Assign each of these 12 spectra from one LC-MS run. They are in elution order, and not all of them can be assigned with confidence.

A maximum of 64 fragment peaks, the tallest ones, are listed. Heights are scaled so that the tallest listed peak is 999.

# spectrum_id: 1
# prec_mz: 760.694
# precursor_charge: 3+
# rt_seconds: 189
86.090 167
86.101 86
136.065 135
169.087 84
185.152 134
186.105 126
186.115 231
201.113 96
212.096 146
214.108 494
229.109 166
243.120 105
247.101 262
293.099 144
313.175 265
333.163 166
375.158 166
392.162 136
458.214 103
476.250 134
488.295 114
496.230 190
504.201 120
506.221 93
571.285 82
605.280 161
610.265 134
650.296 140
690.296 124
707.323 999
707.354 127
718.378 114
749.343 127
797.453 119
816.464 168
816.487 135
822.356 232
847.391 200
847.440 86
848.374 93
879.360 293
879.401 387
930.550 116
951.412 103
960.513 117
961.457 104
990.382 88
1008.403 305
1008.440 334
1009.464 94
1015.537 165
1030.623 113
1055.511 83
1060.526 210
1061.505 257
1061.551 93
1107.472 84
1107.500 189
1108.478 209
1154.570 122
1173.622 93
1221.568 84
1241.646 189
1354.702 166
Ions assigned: 476.25 -> b4 | 690.30 -> y5-17 | 707.32 -> y5 | 718.38 -> b6 | 822.36 -> y6 | 879.40 -> y7 | 961.46 -> b8 | 1008.44 -> y8 | 1060.53 -> b9 | 1107.50 -> y9 | 1173.62 -> b10
Rank 1: NVVYEIENVLVEGDPNYE(+57.02)K - weak; or NVVYEIENVLVE(+57.02)GDPNYEK - very weak; or NVVYEIENVLVEGDPNYEK(+57.02) - very weak

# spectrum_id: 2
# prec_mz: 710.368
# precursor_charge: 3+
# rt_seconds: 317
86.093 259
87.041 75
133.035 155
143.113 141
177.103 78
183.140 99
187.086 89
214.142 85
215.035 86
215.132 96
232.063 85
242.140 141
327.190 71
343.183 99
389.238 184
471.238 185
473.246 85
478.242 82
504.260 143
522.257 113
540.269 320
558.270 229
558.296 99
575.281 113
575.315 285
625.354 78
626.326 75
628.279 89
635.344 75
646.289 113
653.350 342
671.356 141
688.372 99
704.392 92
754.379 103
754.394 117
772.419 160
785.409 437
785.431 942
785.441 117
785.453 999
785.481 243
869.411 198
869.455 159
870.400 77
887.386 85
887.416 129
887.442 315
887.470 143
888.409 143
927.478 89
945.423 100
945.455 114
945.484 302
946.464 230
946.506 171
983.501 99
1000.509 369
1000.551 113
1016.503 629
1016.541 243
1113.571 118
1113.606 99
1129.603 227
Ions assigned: 473.25 -> y8^2+ | 540.27 -> b5-18 | 558.30 -> b5 | 575.32 -> y5 | 772.42 -> b7 | 785.45 -> y7 | 887.44 -> b8 | 927.48 -> y8-18 | 945.48 -> y8 | 983.50 -> b9-17 | 1016.50 -> y9 | 1113.61 -> b10 | 1129.60 -> y10
Rank 1: (+57.02)-LATQSITDLLAC(+57.02)PIADTIR - very weak

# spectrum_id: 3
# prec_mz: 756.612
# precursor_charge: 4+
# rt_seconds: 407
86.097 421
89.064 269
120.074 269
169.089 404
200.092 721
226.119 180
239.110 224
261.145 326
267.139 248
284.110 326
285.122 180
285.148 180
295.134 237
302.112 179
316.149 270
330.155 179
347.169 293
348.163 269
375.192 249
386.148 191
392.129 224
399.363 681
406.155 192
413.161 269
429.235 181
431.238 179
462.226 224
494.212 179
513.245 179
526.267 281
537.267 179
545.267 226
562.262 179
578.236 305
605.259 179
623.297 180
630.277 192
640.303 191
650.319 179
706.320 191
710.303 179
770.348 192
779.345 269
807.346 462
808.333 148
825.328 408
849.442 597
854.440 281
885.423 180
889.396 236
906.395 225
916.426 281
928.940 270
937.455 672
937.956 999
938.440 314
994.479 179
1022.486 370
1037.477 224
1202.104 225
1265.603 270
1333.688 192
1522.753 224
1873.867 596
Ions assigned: 86.10 -> imm L/I | 347.17 -> b3 | 375.19 -> y3 | 462.23 -> y4 | 562.26 -> y9^2+ | 605.26 -> b5-18 | 807.35 -> b7-18 | 825.33 -> b7 | 885.42 -> y7 | 906.40 -> b8-18 | 928.94 -> y16-17^2+ | 937.46 -> y16^2+ | 937.96 -> y16^2+ 13C | 1022.49 -> y8 | 1037.48 -> b9 | 1265.60 -> y22^2+ | 1873.87 -> y16
Rank 1: AQFFEN(+0.98)SVLLPAFINAHTHFEFSNNK - moderate

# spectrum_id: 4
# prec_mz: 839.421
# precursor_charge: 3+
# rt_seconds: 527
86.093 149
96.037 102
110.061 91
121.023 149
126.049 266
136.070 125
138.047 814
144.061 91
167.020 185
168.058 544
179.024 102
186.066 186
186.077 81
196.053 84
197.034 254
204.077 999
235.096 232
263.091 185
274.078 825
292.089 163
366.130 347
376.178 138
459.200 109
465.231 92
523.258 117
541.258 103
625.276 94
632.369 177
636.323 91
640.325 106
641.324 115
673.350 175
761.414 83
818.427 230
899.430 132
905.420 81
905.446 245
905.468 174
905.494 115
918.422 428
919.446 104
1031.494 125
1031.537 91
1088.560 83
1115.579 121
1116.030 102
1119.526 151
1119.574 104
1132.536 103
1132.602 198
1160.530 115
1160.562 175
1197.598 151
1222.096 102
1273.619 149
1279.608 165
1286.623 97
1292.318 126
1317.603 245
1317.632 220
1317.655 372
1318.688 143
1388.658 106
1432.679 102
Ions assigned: 523.26 -> b4 | 632.37 -> y6 | 761.41 -> y7 | 818.43 -> y8 | 905.47 -> y9 | 1115.58 -> y11-17 | 1132.60 -> y11
Rank 1: DFIFLKPQTYMNLSGESVLSAK(+27.99) - very weak; or DFIFLKPQTYMNLSGES(+27.99)VLSAK - very weak; or DFIFLKPQTYMNLSGESVLS(+27.99)AK - very weak

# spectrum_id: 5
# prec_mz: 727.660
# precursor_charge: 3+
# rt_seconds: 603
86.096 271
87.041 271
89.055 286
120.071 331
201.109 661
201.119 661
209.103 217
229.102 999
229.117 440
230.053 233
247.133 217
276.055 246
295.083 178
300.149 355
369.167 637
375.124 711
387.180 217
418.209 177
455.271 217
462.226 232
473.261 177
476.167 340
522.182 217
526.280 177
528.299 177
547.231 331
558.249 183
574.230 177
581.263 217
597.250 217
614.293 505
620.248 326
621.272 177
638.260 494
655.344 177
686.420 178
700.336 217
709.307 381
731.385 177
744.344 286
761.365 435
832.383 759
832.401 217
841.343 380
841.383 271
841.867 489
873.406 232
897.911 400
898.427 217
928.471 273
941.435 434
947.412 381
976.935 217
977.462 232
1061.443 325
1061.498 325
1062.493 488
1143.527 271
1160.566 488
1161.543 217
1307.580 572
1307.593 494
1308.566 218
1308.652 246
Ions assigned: 86.10 -> imm L/I | 229.12 -> b2 | 387.18 -> b4 | 614.29 -> y5 | 744.34 -> y6-17 | 761.37 -> y6 | 832.38 -> y14-18^2+ | 832.40 -> y7 | 841.38 -> y14^2+ | 897.91 -> y15^2+ | 941.44 -> y16^2+ | 976.94 -> y17^2+ | 1143.53 -> y10-17 | 1160.57 -> y10 | 1307.59 -> y11
Rank 1: DLASLC(+57.02)DVFVNDAFGTSH(+57.02)R - moderate

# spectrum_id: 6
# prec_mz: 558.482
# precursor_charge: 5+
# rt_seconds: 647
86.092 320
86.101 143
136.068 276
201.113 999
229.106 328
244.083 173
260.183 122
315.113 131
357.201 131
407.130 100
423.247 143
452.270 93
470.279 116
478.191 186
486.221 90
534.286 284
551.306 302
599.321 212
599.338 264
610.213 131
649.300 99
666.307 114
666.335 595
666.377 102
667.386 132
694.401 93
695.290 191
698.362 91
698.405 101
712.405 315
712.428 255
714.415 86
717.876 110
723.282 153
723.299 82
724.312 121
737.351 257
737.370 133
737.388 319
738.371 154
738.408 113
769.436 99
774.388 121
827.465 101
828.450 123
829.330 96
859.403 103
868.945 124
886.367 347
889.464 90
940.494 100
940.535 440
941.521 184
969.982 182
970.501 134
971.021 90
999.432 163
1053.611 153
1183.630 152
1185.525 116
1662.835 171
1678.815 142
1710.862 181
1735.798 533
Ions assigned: 478.19 -> internal-ADQY | 534.29 -> y4-17 | 666.34 -> y5 | 698.41 -> b6 | 717.88 -> y12^2+ | 737.39 -> y6 | 827.47 -> b7 | 859.40 -> y15-18^2+ | 940.54 -> b8 | 969.98 -> b17^2+ | 1053.61 -> b9 | 1183.63 -> y10 | 1662.84 -> b15 | 1678.82 -> y14 | 1735.80 -> y15
Rank 1: DILDKIELIGN(+0.98)ENHGLYLADQYIK - weak; or DILDKIELIGNEN(+0.98)HGLYLADQYIK - very weak; or DILDKIELIGNENHGLYLADQYIK as its M+1 isotope - very weak

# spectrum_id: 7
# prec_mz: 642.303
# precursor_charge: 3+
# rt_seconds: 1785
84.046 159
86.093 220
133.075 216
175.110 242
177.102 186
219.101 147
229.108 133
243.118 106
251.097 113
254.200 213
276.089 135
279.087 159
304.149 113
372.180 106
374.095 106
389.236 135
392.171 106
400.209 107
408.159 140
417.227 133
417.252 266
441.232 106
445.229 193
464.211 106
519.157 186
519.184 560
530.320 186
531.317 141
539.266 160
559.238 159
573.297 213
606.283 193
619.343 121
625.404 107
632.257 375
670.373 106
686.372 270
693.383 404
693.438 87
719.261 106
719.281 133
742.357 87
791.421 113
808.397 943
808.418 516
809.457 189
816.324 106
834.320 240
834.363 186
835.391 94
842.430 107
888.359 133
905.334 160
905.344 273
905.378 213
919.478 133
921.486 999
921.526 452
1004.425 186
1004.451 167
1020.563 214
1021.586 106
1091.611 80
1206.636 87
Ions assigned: 86.09 -> imm L/I | 400.21 -> y3-17 | 417.25 -> y3 | 519.18 -> b4 | 530.32 -> y4 | 632.26 -> b5 | 693.38 -> y5 | 808.42 -> y6 | 816.32 -> b7-18 | 834.32 -> b7 | 905.38 -> b8 | 921.49 -> y7 | 1004.43 -> b9 | 1020.56 -> y8 | 1091.61 -> y9 | 1206.64 -> y10
Rank 1: (+57.02)-M(+15.99)ADQISDAVLDYIIER - moderate; or M(+15.99)AD(+57.02)QISDAVLDYIIER - very weak

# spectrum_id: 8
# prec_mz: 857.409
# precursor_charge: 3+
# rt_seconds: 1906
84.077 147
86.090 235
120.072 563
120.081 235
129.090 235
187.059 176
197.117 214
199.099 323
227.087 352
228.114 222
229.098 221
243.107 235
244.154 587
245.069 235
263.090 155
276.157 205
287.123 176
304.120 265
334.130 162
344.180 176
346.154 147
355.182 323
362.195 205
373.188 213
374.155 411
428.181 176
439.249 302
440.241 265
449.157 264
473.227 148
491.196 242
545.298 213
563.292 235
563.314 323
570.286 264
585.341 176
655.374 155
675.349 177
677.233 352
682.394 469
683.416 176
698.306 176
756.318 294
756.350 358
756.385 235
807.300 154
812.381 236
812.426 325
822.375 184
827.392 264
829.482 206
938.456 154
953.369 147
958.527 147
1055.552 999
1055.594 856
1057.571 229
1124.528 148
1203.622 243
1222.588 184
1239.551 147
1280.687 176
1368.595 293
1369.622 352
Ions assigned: none
Rank 1: no peptide assigned

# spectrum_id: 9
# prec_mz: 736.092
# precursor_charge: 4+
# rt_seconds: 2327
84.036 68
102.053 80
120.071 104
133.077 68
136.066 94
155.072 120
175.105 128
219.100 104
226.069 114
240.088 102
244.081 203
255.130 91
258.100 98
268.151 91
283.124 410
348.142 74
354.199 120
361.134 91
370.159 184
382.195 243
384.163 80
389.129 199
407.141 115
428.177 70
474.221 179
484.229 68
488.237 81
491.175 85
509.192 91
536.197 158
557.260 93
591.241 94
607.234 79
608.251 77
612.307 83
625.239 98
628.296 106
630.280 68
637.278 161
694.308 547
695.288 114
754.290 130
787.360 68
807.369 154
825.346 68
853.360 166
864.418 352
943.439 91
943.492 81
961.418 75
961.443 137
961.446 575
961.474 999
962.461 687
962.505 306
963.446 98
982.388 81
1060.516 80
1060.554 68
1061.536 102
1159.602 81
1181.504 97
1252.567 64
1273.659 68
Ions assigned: 102.05 -> a1 | 694.31 -> y6 | 754.29 -> b6 | 853.36 -> b7 | 864.42 -> y8 | 961.47 -> y9 | 1060.55 -> y10 | 1159.60 -> y11 | 1181.50 -> b10 | 1252.57 -> b11 | 1273.66 -> y12
Rank 1: ENYFAEVEQAAFTPANVVPGIGYSPDR - strong
Modified residues: none
Formula: C133H193N33O43
Calculated monoisotopic mass: 2940.3930 Da
Cleavage: one end was not made by the enzyme
Order taken from the database: E1-E6, E8-A10, F12-A15, G20-I21, G22-R27

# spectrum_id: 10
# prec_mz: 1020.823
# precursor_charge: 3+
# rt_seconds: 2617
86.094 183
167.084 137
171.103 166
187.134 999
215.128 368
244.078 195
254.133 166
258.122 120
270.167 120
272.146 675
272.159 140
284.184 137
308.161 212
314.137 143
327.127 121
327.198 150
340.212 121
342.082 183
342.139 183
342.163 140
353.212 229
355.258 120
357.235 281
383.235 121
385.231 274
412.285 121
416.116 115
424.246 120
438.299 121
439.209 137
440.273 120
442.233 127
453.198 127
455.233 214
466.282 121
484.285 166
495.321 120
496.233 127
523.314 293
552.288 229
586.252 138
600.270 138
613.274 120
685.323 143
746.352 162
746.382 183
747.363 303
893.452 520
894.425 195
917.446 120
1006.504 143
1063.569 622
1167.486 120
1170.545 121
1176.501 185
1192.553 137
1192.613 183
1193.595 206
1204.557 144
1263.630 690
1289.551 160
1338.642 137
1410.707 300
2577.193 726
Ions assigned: 86.09 -> imm L/I | 272.16 -> b3 | 496.23 -> y3 | 523.31 -> b6-18 | 746.38 -> y5 | 747.36 -> y12-18^2+ | 893.45 -> y6 | 1063.57 -> y8 | 1192.61 -> y9 | 1263.63 -> y10 | 1338.64 -> y23^2+ | 1410.71 -> y11 | 2577.19 -> y22
Rank 1: TIGLVGLGDQDTYSETFAEGIFHIYE(+57.02)K - very weak; or TIGLVGLGDQDTYSETFAEGIFH(+57.02)IYEK - very weak

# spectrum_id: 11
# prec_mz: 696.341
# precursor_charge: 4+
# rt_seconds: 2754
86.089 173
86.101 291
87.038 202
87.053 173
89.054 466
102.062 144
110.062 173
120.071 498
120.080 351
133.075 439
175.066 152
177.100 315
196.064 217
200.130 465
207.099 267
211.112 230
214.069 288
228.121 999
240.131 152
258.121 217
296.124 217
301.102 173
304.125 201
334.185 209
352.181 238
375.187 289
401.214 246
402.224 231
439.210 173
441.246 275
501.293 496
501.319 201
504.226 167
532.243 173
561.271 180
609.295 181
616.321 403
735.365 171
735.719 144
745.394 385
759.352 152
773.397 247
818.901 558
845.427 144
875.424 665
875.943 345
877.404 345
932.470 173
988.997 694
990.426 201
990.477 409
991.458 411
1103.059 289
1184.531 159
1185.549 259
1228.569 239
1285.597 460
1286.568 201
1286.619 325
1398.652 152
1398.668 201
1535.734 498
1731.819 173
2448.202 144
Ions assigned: 120.08 -> imm F | 501.32 -> y4 | 561.27 -> b6-18 | 745.39 -> y6 | 818.90 -> y13^2+ | 875.42 -> y14^2+ | 989.00 -> y16^2+ | 990.48 -> y8 | 1184.53 -> y9 | 1285.60 -> y10 | 1398.67 -> y11 | 1535.73 -> y12
Rank 1: GSSSFLNLNILTHLTH(+57.02)NMEDVLNR - very weak

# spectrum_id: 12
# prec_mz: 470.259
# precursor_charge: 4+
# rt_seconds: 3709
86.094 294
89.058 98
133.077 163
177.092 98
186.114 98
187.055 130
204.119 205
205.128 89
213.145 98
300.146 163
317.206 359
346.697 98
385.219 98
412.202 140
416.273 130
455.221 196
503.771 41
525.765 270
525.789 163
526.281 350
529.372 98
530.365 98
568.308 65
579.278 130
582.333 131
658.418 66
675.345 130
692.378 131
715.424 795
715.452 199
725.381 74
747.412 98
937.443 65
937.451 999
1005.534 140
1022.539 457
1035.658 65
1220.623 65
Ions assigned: 86.09 -> imm L/I | 346.70 -> b5^2+ | 385.22 -> b3 | 525.79 -> b8^2+ | 529.37 -> y5 | 582.33 -> b9^2+ | 658.42 -> y6 | 675.35 -> b11^2+ | 692.38 -> b5 | 715.42 -> y7 | 937.45 -> b7
Rank 1: RLDH(+57.02)LMNLIGELVLGK - very weak

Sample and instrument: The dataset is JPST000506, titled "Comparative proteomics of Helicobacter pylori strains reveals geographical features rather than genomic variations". Conditions of this sample: organism: Helicobacter pylori. Digest: trypsin.